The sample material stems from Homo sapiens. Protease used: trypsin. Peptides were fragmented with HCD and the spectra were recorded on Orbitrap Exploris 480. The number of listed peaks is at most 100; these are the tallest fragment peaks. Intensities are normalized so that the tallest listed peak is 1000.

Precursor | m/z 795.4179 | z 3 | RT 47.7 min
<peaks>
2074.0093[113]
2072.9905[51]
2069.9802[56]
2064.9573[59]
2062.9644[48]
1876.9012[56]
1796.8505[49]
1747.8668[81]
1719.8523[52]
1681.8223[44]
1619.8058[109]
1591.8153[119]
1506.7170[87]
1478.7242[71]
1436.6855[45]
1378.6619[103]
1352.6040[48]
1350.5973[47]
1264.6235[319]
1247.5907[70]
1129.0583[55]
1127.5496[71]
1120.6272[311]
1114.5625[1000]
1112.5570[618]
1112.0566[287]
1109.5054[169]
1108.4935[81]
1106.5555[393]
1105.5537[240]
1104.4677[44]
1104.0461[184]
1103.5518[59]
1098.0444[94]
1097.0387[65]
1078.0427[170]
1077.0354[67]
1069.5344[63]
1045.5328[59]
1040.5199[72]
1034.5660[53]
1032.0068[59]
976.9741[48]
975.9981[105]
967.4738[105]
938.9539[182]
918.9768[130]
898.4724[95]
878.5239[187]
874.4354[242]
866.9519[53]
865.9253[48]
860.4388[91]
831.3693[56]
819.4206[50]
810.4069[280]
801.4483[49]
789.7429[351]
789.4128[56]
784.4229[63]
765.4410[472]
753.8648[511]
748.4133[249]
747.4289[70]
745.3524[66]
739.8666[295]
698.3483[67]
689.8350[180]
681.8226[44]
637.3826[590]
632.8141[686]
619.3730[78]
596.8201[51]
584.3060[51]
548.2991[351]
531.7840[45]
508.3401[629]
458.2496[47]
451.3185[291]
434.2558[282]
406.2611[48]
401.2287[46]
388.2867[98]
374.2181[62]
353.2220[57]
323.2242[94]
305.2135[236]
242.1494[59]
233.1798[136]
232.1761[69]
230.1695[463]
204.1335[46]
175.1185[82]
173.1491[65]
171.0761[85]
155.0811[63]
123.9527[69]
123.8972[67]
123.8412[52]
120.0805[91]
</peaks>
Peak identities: 451.3185 = y1 +K[TMTpro], 508.3401 = y2 +G, 637.3826 = y3 +E, 765.4410 = y4 +Q, 878.5239 = y5 +L, 1120.6272 = y7 +NQ, 918.9768 = y13^2, 975.9981 = y14^2 +N, 434.2558 = b1 +[TMTpro]-E, 548.2991 = b2 +N, 801.4483 = b4 +PR, 401.2287 = b4^2, 458.2496 = b5^2 +N, 531.7840 = b6^2 +F, 1264.6235 = b8 +SD, 632.8141 = b8^2, 1378.6619 = b9 +N, 689.8350 = b9^2, 1506.7170 = b10 +Q, 753.8648 = b10^2, 1619.8058 = b11 +L, 810.4069 = b11^2, 1747.8668 = b12 +Q, 874.4354 = b12^2, 1876.9012 = b13 +E, 938.9539 = b13^2, 967.4738 = b14^2 +G, 619.3730 = y3-H2O, 747.4289 = y4-H2O, 748.4133 = y4-NH3, 374.2181 = y4-H2O^2, 784.4229 = b4-NH3, 898.4724 = b5-NH3, 1045.5328 = b6-NH3, 1247.5907 = b8-NH3, 745.3524 = b10-NH3^2, 865.9253 = b12-NH3^2, 406.2611 = a1, 1478.7242 = a10, 1591.8153 = a11, 789.4128 = precursor-H2O^3, 789.7429 = precursor-NH3^3, 242.1494 = internal QL, 120.0805 = immonium F, 305.2135 = tag ion
Likeliest peptide: [TMTpro]-ENPRNFSDNQLQEGK[TMTpro] (confident)
Mass error: -2.5 ppm
Bond coverage: 12 of 14
Source protein: Transgelin-2 (TAGLN2, P37802)
Protein positions: 157-171
Species: Homo sapiens
Measured neutral mass: 2383.232 Da
Stretches of unproven order: P3-R4, S7-D8